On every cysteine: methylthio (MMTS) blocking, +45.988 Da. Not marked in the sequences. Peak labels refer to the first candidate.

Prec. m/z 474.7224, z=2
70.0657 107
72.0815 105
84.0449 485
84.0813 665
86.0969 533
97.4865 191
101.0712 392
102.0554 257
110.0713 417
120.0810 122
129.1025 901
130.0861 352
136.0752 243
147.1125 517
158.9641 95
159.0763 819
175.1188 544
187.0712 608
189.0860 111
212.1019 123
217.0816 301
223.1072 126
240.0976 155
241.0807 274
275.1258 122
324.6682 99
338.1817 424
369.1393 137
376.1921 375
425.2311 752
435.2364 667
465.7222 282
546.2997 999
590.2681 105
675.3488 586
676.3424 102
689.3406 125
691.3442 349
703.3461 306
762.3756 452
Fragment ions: 175.1188: y1, 376.1921: y3, 546.2997: y5, 675.3488: y6, 762.3756: y7, 187.0712: b2, 159.0763: a2, 465.7222: precursor-H2O++, 72.0815: imm V, 84.0449: imm E-H2O, 102.0554: imm E
Top hit: DASEAVNSR
Conf.: high, 99%
Other possibilities: n/a
PTMs: none
Precursor mass error: -0.6 ppm
Species: Saccharomyces cerevisiae
Measured neutral mass: 947.430 Da

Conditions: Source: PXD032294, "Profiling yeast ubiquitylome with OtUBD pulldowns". Sample origin: Saccharomyces cerevisiae. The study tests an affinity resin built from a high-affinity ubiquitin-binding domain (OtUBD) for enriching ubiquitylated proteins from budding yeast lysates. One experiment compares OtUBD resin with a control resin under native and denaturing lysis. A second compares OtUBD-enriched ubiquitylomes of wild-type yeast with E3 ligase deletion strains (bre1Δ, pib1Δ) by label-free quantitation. Proteolysis was carried out with trypsin. Spectra were acquired on Q Exactive.